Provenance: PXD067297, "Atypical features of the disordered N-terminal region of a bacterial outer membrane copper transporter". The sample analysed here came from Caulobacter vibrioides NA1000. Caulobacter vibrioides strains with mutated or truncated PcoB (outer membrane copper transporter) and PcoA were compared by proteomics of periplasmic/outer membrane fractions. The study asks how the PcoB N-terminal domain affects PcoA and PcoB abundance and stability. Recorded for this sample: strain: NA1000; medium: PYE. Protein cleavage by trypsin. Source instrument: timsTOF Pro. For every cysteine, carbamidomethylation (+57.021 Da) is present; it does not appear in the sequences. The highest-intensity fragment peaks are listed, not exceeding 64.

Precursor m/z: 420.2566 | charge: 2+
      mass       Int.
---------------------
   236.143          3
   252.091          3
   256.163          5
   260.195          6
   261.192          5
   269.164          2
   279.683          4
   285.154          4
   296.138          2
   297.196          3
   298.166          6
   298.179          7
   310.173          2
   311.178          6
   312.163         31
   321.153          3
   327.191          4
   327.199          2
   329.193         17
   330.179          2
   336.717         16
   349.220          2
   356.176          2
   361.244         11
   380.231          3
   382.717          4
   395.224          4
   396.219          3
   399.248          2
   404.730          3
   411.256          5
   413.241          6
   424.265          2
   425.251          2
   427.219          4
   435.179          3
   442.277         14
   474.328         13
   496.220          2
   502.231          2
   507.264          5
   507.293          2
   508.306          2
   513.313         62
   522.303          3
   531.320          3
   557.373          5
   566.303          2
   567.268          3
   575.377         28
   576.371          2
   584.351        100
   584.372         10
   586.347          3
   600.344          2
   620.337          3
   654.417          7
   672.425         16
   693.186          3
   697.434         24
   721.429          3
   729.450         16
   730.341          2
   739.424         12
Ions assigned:
584.351 → y6+
513.313 → y5+
312.163 → y3-NH3+
697.434 → y7+
329.193 → y3+
442.277 → y4+
256.163 → b3+
411.256 → p-H2O++
380.231 → b5-H2O+
349.220 → y7++
424.265 → y4-H2O+
327.199 → b4+
425.251 → y4-NH3+
Candidate sequences: {"AAIAALPGR": "very strong, 99%"}
PTMs: none
Molecular formula: C37H66N12O10
Monoisotopic mass: 838.5025 Da
Intensity explained: 50%
Bond coverage: 5 of 8
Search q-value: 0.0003
From protein: Pyrimidine 5'-nucleotidase family protein (CCNA_00284, A0A0H3C5K2)
Protein positions: 98-106
Measured neutral mass: 838.499 Da
Order not shown by the fragments: P7-R9